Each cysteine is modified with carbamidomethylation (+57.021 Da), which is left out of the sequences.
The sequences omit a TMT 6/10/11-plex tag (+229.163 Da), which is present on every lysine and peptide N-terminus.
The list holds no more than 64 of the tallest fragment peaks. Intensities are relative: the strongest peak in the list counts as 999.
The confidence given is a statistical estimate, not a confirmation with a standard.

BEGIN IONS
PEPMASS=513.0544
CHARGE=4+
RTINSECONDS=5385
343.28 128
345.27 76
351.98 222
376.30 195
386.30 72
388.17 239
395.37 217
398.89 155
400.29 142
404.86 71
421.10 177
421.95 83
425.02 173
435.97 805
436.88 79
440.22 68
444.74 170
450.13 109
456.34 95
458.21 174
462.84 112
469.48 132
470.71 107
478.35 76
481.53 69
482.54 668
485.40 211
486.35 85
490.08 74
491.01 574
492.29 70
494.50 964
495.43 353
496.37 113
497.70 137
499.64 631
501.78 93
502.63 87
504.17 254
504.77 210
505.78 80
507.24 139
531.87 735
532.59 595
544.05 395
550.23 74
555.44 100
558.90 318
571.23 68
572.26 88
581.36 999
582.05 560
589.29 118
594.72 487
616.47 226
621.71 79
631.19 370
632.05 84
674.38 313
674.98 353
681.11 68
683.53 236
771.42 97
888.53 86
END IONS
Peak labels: 376.30 [y1] | 425.02 [y3(2+)] | 482.54 [y4(2+)] | 531.87 [y5(2+)] | 581.36 [y6(2+)] | 388.17 [y6(3+)] | 631.19 [y7(2+)] | 674.38 [y8(2+)] | 589.29 [b3] | 888.53 [b6] | 444.74 [b6(2+)] | 494.50 [b7(2+)] | 544.05 [b8(2+)] | 571.23 [b3-H2O] | 771.42 [b5-H2O] | 435.97 [b6-H2O(2+)]
Likeliest peptide: ACQLSVVVDDKK [0.99]
PTMs: only the fixed ones
Precursor mass error: -1.1 ppm
Share of listed intensity explained: 42%
Cleavages seen: 8 of 11
From protein: DNA (cytosine-5)-methyltransferase 1 (DNMT1, P26358)
Protein positions: 1338-1349
Taxon: Homo sapiens
Precursor neutral mass: 2048.188 Da

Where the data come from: Organism of origin: Homo sapiens. Protease for the digest: trypsin. Fragmentation: CID; instrument: Orbitrap Fusion Lumos. Fragment tolerance: 0.5 m/z.